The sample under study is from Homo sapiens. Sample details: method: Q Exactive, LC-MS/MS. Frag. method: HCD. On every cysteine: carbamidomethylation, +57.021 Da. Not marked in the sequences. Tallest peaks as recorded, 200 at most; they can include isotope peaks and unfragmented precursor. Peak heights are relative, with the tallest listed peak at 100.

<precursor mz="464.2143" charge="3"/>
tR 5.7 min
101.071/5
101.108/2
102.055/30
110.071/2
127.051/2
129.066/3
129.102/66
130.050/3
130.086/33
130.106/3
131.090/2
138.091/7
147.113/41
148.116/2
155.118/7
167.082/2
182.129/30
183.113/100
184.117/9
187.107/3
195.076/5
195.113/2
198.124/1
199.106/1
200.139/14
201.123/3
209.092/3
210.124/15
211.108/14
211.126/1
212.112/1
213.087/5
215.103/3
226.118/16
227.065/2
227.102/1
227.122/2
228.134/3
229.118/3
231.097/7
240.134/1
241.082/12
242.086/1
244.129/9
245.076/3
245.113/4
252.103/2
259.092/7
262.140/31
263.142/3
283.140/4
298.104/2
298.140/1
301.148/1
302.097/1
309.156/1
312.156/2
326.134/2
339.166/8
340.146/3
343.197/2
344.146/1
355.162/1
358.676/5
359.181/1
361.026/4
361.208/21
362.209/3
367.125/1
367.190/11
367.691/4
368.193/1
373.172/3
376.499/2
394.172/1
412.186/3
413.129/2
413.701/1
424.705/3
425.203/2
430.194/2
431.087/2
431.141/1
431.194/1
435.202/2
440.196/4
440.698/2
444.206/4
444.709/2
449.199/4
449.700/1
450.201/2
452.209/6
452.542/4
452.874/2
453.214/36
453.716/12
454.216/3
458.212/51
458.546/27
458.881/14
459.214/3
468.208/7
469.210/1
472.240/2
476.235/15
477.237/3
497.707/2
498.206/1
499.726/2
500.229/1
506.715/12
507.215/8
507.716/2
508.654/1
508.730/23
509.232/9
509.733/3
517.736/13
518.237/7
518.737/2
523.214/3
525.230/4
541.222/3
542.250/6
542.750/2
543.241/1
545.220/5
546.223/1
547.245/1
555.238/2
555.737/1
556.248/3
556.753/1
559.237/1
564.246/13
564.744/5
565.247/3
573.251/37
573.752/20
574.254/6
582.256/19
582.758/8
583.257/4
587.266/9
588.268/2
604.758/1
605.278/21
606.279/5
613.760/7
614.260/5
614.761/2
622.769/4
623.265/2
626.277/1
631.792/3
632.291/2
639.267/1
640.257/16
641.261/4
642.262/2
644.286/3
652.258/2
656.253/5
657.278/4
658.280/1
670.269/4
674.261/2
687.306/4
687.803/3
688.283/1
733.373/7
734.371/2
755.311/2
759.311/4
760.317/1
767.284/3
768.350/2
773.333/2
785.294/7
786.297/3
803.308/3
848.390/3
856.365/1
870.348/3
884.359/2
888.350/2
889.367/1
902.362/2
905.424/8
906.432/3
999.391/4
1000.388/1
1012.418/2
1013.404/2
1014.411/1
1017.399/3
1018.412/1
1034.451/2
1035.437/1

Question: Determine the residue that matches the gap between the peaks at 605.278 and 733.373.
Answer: The match is lysine (K): gap 128.095, residue mass 128.095.

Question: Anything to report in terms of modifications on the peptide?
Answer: The answer is no.

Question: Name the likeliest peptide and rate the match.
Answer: QVEEGDKEDVDK 99%

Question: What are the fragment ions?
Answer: 147.113 [y1] | 262.140 [y2] | 361.208 [y3] | 476.235 [y4] | 605.278 [y5] | 733.373 [y6] | 367.190 [y6++] | 424.705 [y7++] | 905.424 [y8] | 453.214 [y8++] | 517.736 [y9++] | 582.256 [y10++] | 631.792 [y11++] | 228.134 [b2] | 543.241 [b5] | 622.769 [b11++] | 129.102 [y1-H2O] | 130.086 [y1-NH3] | 244.129 [y2-H2O] | 245.113 [y2-NH3] | 343.197 [y3-H2O] | 587.266 [y5-H2O] | 358.676 [y6-NH3++] | 444.206 [y8-H2O++] | 508.730 [y9-H2O++] | 573.251 [y10-H2O++] | 210.124 [b2-H2O] | 211.108 [b2-NH3] | 339.166 [b3-H2O] | 340.146 [b3-NH3] | 468.208 [b4-H2O] | 525.230 [b5-H2O] | 640.257 [b6-H2O] | 768.350 [b7-H2O] | 449.199 [b8-H2O++] | 1012.418 [b9-H2O] | 1013.404 [b9-NH3] | 506.715 [b9-H2O++] | 556.248 [b10-H2O++] | 613.760 [b11-H2O++] | 101.071 [a1] | 200.139 [a2] | 187.107 [int. DV-CO] | 201.123 [int. VE-CO] | 215.103 [int. DV] | 227.065 [int. ED-H2O] | 229.118 [int. VE] | 231.097 [int. EE-CO] | 241.082 [int. EE-H2O] | 245.076 [int. ED] | 259.092 [int. EE] | 301.148 [int. GDK] | 302.097 [int. EGD] | 326.134 [int. EDV-H2O] | 344.146 [int. EDV] | 355.162 [int. DKE-H2O] | 373.172 [int. DKE] | 430.194 [int. EGDK] | 431.141 [int. EEGD] | 472.240 [int. KEDV] | 101.108 [immonium K] | 102.055 [immonium E] | 130.106 [y1-H2O 13C] | 131.090 [y1-NH3 13C] | 148.116 [y1 13C] | 211.126 [b2-H2O 13C] | 212.112 [b2-NH3 13C] | 242.086 [int. EE-H2O 13C] | 263.142 [y2 13C] | 359.181 [y6-NH3++ 13C] | 362.209 [y3 13C] | 367.691 [y6++ 13C] | 368.193 [y6++ 13C2] | 425.203 [y7++ 13C] | 444.709 [y8-H2O++ 13C] | 449.700 [b8-H2O++ 13C] | 453.716 [y8++ 13C] | 454.216 [y8++ 13C2] | 469.210 [b4-H2O 13C] | 477.237 [y4 13C] | 507.215 [b9-H2O++ 13C] | 507.716 [b9-H2O++ 13C2] | 509.232 [y9-H2O++ 13C] | 509.733 [y9-H2O++ 13C2] | 518.237 [y9++ 13C] | 518.737 [y9++ 13C2] | 556.753 [b10-H2O++ 13C] | 573.752 [y10-H2O++ 13C] | 574.254 [y10-H2O++ 13C2] | 582.758 [y10++ 13C] | 583.257 [y10++ 13C2] | 588.268 [y5-H2O 13C] | 606.279 [y5 13C] | 614.260 [b11-H2O++ 13C] | 614.761 [b11-H2O++ 13C2] | 623.265 [b11++ 13C] | 632.291 [y11++ 13C] | 641.261 [b6-H2O 13C] | 642.262 [b6-H2O 13C2] | 734.371 [y6 13C] | 906.432 [y8 13C] | 1014.411 [b9-NH3 13C]

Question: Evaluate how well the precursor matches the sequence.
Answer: The theoretical m/z is 464.2159, which gives an error of -3.5 ppm.

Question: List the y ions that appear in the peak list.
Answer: y1, y2, y3, y4, y5, y6, y7, y8, y9, y10 and y11.

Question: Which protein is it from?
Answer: Aldehyde dehydrogenase 1A1 (ALDH1A1, P00352), residues 51 to 62.

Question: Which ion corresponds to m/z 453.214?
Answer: m/z 453.214 is identified as y8++, representing the last 8 residues (GDKEDVDK), charge 2+.